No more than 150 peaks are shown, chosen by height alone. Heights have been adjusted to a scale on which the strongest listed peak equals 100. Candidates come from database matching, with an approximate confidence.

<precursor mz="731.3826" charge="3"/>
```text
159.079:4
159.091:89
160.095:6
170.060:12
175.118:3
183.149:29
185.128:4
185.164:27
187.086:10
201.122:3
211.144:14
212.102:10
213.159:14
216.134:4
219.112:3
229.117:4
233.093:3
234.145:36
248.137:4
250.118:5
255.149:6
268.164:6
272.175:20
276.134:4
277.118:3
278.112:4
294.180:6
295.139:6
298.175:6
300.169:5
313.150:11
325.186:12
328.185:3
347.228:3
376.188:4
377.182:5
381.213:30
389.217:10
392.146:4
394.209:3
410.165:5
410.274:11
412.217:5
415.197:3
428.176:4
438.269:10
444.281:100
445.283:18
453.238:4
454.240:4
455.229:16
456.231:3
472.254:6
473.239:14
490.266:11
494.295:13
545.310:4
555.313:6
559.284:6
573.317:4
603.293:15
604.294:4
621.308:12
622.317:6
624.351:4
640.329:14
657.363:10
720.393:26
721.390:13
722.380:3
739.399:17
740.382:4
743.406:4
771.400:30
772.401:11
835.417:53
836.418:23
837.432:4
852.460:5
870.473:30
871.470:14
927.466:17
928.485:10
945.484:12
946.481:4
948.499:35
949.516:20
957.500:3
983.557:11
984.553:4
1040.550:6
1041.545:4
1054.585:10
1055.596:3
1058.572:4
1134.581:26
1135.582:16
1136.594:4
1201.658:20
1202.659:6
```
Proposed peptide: QFLTMPLGGIWLDFEPISK (90%)
Mods: none
Molecular formula: C105H158N22O27S
Calculated mass: 2191.1387 Da
Mass error: -5.8 ppm
Matched intensity: 61%
Bond coverage: 13 of 18
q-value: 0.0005
Protein match: AAEL006992-PA (CYP6AG6, A0A1S4FF88)
Order taken from the database: Q1-F2, P6-G9, S18-K19
Annotated peaks: y2 234.145 | y3 347.228 | y4 444.281 | y5 573.317 | y6 720.393 | y7 835.417 | y8 948.499 | y9 1134.581 | b2 276.134 | b3 389.217 | b4 490.266 | b5 621.308 | b9 945.484 | b10 1058.572 | y2-18 216.134 | y5-18 555.313 | y9-17^2 559.284 | b4-18 472.254 | b4-17 473.239 | b5-18 603.293 | b9-18 927.466 | b10-18 1040.550 | a2 248.137 | internal-PL-28 183.149 | internal-IS 201.122 | internal-PL 211.144 | internal-LD 229.117 | internal-TM 233.093 | internal-PLG 268.164 | internal-IW-28 272.175 | internal-FE 277.118 | internal-PIS 298.175 | internal-IW 300.169 | internal-PLGG 325.186 | internal-LDF 376.188 | internal-DFE 392.146 | internal-WLD 415.197 | internal-PLGGI 438.269 | internal-PLGGIW 624.351 | imm(W) 159.091 | imm(W) isotope 160.095 | y4 isotope 445.283 | b5-18 isotope 604.294 | b5 isotope 622.317 | y6 isotope 721.390 | y7 isotope 836.418 | b9 isotope 946.481 | b10-18 isotope 1041.545 | y9 isotope 1135.582 | y9 2nd isotope 1136.594

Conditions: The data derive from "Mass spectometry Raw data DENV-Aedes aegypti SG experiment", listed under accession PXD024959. The study's record names Aedes aegypti and Dengue virus. DENV2 virions grown in C6/36 cells, sucrose-gradient purified, incubated 1 h at 30 °C with or without salivary gland extract, re-purified, heat inactivated, precipitated, trypsin digested; LC-MS/MS on Orbitrap; Mascot/Scaffold search. The peptides result from digestion with trypsin.